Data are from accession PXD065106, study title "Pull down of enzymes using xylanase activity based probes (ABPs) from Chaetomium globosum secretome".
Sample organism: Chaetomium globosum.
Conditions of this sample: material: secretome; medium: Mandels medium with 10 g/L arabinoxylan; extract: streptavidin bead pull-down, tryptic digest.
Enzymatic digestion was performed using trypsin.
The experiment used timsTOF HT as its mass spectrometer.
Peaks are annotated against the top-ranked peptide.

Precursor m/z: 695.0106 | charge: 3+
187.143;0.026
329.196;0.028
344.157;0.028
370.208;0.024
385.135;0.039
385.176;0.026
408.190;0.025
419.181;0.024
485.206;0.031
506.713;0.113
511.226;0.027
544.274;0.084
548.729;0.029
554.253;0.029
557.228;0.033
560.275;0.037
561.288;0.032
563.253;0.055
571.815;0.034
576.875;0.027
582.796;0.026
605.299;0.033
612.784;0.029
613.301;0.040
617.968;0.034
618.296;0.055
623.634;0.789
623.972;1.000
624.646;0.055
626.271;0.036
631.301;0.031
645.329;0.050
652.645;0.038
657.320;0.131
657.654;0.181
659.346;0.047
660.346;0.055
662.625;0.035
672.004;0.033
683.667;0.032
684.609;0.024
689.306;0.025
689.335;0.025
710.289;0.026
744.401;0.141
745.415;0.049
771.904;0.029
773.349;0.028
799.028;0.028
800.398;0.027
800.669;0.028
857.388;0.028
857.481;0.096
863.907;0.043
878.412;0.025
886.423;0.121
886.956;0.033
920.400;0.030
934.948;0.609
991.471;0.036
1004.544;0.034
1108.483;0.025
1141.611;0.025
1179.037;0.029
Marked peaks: {"a2": 187.143, "y3": 329.196, "internal QNT": 344.157, "internal PGDD": 385.135, "y17^3": 623.634, "y17^3 M+1": 623.972, "y6": 645.329, "y18^3": 657.320, "y18^3 M+1": 657.654, "precursor-NH3^3": 689.335, "b7-NH3": 710.289, "y7": 744.401, "y14^2": 800.398, "y8": 857.481, "y16^2": 886.423, "y17^2": 934.948, "y9": 1004.544, "y10": 1141.611}
Sequence: ITPGDDQNTHFIVTTNGPR
Probability correct: 0.99
Alternatives: none
Formula: C89H139N27O31; Theoretical neutral mass: 2082.0130 Da; Share of listed intensity explained: 67%; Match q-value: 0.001; Species: Chaetomium globosum; Observed mass: 2082.010 Da; Stretches of unproven order: G4-D5, D6-T9, T14-N16, G17-R19